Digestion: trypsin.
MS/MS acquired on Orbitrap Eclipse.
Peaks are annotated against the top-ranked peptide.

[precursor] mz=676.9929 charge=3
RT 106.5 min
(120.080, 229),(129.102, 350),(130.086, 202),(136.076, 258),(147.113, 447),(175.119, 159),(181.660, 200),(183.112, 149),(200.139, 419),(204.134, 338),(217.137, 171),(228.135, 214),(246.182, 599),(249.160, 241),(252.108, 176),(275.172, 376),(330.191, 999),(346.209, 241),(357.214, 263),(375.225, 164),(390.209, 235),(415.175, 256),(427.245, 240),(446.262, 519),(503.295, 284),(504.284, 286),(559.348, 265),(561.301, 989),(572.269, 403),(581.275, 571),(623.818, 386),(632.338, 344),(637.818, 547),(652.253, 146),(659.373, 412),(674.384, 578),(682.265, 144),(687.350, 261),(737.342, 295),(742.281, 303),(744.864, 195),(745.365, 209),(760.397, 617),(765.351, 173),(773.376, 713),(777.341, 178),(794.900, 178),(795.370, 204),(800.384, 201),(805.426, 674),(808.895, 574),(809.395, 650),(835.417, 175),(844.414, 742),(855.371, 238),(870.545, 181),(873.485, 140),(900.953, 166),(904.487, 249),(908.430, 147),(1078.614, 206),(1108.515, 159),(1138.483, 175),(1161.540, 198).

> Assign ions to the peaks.
175.119 = y1 | 390.209 = y4 | 503.295 = y5 | 632.338 = y6 | 760.397 = y7 | 873.485 = y8 | 252.108 = b2 | 415.175 = b3 | 742.281 = b6 | 855.371 = b7 | 1138.483 = b10-H2O | 136.076 = imm. Y

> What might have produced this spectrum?
NHYPDDIEATIQEITGGR, firm, 99%
Likely also present: INHVHTGGNSSGIVDGAALVMIGSAAAGK (4+, m/z 676.85): 147.113 = y1 | 204.134 = y2 | 228.135 = b2 | 275.172 = y3 | 346.209 = y4 | 561.301 = y7 | 674.384 = y8 | 805.426 = y9 | 1161.540 = b12